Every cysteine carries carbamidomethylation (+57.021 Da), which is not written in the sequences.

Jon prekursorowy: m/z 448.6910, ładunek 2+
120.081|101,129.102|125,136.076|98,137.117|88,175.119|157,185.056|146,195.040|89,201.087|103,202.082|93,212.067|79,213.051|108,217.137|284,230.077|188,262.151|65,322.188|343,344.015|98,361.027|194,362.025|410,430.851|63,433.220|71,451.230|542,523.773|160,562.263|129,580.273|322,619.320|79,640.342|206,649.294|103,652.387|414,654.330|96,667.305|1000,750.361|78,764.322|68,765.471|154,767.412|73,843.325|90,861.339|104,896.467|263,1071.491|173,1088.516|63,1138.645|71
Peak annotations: 175.119 y1 +R, 322.188 y2 +F, 451.230 y3 +E, 580.273 y4 +E, 667.305 y5 +S, 230.077 b2 +DN, 433.220 y3-H2O, 562.263 y4-H2O, 649.294 y5-H2O, 764.322 y6-NH3, 212.067 b2-H2O, 213.051 b2-NH3, 202.082 a2, 120.081 imm(F)
What it could be:
#1 DNSEEFR 0.99
Modified residues: none | Molecular formula: C36H53N11O16 | Calculated monoisotopic mass: 895.3672 Da | Precursor mass error: +0.3 ppm | Backbone bonds with an ion: 5 of 6 | Organism: Homo sapiens | Stretches of unproven order: D1-N2

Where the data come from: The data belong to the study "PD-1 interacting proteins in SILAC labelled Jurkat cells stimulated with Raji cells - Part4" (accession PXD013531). The sample originates from Homo sapiens. Sample details: strain: Jurkat T cells with heavy-labelled Raji B cells; material: PD-1-OST affinity-purified complexes from cell lysate; extract: Strep-Tactin affinity purification. Cleaved with trypsin. Instrument of acquisition: Orbitrap Fusion Lumos. These are deconvoluted peaks, so an ion of higher charge, the precursor included, can appear at its 1+ m/z.